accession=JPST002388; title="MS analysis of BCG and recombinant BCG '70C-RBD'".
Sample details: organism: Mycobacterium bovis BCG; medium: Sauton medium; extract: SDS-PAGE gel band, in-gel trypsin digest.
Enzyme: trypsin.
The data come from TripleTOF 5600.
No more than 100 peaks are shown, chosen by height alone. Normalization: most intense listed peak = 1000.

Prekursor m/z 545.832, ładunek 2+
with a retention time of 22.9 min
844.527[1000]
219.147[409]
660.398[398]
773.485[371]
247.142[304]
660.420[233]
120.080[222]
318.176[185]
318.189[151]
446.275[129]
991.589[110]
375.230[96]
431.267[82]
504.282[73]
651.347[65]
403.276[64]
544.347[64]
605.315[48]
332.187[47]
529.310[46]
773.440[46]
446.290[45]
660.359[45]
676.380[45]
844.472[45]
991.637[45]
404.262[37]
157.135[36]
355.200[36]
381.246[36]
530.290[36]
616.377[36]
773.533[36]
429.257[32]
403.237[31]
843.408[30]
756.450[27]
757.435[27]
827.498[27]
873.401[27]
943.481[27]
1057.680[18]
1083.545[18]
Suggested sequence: VFALITASIR
Est. probability: 0.99
Modified residues: none
Formula: C51H87N13O13
Monoisotopic mass: 1089.6546 Da
Matched intensity: 70%
Bonds covered: 6 of 9
Residues the ladder does not order: I5-T6, S8-R10
Assigned peaks: 120.080 (imm F), 219.147 (a2), 247.142 (b2), 318.176 (b3), 375.230 (y3), 431.267 (b4), 446.275 (y4), 529.310 (y5-H2O), 530.290 (y5-NH3), 660.398 (y6), 756.450 (y7-NH3), 773.485 (y7), 827.498 (y8-NH3), 844.527 (y8), 991.589 (y9)